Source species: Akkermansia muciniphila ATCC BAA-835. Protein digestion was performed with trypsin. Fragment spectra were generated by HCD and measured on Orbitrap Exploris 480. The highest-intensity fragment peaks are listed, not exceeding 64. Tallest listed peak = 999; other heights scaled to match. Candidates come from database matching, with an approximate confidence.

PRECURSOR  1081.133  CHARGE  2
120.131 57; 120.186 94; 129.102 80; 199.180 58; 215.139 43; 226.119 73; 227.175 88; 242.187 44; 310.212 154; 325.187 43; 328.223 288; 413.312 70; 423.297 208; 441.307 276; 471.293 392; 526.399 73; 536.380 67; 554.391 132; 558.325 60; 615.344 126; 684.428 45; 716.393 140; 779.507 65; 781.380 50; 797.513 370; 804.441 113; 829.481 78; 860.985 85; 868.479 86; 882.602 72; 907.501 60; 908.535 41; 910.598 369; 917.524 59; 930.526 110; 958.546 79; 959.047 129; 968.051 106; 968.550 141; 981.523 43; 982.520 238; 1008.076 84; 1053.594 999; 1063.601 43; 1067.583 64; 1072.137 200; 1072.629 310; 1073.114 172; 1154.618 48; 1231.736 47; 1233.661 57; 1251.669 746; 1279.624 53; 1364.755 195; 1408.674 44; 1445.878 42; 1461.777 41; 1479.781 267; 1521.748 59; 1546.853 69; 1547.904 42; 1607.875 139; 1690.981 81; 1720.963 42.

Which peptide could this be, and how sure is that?
* LLTLLKDLPSHTLTGSPQVK: 99%

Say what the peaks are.
y4 (471.293) | y5 (558.325) | y6 (615.344) | y7 (716.393) | y8 (829.481) | y9 (930.526) | y10 (1067.583) | y11 (1154.618) | y12 (1251.669) | y13 (1364.755) | y14 (1479.781) | y15 (1607.875) | y15++ (804.441) | y16 (1720.963) | y16++ (860.985) | y17++ (917.524) | y18++ (968.051) | b2 (227.175) | b3 (328.223) | b4 (441.307) | b5 (554.391) | b7 (797.513) | b8 (910.598) | b11 (1231.736) | b13 (1445.878) | b16 (1690.981) | b18++ (958.546) | b19++ (1008.076) | y1-H2O (129.102) | y12-H2O (1233.661) | y14-H2O (1461.777) | y18-H2O++ (959.047) | b3-H2O (310.212) | b4-H2O (423.297) | b5-H2O (536.380) | b7-H2O (779.507) | a2 (199.180) | a4 (413.312) | a5 (526.399) | a8 (882.602) | parent-H2O++ (1072.137) | parent-NH3++ (1072.629) | int LT (215.139) | int PQ (226.119) | int LK (242.187) | int PQV (325.187) | y18++ isotope (968.550)

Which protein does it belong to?
UDP-N-acetylmuramoyl-L-alanyl-D-glutamate--2,6-diaminopimelate ligase (murE, B2UPL3), residues 3 to 22.

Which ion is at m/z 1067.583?
The ion observed at m/z 1067.583 is y10. It represents the last 10 residues (HTLTGSPQVK), charge 1+.